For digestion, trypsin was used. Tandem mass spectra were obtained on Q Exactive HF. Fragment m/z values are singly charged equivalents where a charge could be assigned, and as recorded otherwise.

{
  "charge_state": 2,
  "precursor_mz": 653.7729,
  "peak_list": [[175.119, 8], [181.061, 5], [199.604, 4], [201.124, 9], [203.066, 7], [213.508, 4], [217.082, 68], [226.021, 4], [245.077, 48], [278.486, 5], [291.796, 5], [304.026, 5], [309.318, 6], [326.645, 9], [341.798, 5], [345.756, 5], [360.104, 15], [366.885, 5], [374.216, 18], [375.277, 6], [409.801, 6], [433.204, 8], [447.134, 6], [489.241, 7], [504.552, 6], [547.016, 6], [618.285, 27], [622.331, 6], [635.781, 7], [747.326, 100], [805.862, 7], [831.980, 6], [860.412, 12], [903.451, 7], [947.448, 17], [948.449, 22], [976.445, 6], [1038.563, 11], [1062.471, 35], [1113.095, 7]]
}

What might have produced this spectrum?
DEDSLEEDAQR
Probability correct: 0.99

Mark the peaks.
y1+ 175.12; int. SL 201.12; int. DS 203.07; a2+ 217.08; b2+ 245.08; b3+ 360.10; y3+ 374.22; b4+ 447.13; y4+ 489.24; y5+ 618.29; y6+ 747.33; y7+ 860.41; y8+ 947.45; y9+ 1062.47

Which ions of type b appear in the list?
b2, b3 and b4.

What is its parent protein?
NAC-alpha domain-containing protein 1 (Nacad, Q5SWP3), residues 1265 to 1275.